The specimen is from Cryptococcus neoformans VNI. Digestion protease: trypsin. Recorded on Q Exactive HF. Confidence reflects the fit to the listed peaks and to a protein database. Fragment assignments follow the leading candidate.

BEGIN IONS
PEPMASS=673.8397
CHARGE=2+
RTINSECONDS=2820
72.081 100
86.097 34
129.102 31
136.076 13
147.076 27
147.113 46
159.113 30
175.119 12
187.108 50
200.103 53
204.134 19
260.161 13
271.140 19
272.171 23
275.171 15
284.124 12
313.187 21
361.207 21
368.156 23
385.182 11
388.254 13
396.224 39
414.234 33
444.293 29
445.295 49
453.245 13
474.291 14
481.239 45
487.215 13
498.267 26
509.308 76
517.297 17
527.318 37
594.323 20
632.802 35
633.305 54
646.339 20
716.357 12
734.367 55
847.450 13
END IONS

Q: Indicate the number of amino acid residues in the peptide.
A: Length: 12 residues.

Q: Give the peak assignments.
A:
147.11 y_1+ +K
275.17 y_2+ +Q
388.25 y_3+ +I
517.30 y_4+ +E
646.34 y_5+ +E
187.11 b_2+ +VS
487.22 b_5+ +DGQ
129.10 y_1-H2O+
284.12 b_3-H2O+
159.11 a_2+
72.08 immonium V
86.10 immonium L/I

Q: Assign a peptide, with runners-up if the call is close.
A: VSDGQTLEEIQK, 0.90

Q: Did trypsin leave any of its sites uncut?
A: Zero.

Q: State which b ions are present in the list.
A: b2 and b5.

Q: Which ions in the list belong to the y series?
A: y1, y2, y3, y4 and y5.